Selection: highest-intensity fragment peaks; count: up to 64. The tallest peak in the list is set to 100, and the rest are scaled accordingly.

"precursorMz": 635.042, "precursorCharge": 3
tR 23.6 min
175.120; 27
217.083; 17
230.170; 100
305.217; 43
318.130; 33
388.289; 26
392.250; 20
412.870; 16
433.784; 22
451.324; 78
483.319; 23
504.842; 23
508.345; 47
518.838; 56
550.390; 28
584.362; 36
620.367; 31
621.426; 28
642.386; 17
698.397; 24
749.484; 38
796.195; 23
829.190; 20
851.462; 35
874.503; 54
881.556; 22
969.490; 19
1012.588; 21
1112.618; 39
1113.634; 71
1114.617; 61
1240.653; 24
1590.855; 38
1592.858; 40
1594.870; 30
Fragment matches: 305.217: cleaved tag, 392.250: b1, 451.324: y1, 508.345: y2, 620.367: b3, 642.386: y6++, 698.397: b7++, 851.462: y5
Putative peptide: [TMTpro]-SLDK[TMTpro]NNDGK[TMTpro]
Posterior probability: 99%
Other candidates: none close
Modifications: a TMTpro tag on the N-terminus, a TMTpro tag on K4 and a TMTpro tag on K9 | Chemical formula: C63[13C]21H142N16[15N]6O26 | Calculated monoisotopic mass: 1902.0992 Da | Backbone bonds with an ion: 5 of 8 | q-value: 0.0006 | Protein match: Mitochondrial adenyl nucleotide antiporter SLC25A24 (Slc25a24, Q8BMD8) | Protein positions: 97-105 | Taxon: Mus musculus | Observed mass: 1902.104 Da | Residues whose order the peaks leave open: L2-D3, N5-D7

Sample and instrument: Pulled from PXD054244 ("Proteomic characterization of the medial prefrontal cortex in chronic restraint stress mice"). organism=Mus musculus. The sample: material: medial prefrontal cortex. Proteolytic enzyme: trypsin. Which instrument? Orbitrap Fusion Lumos.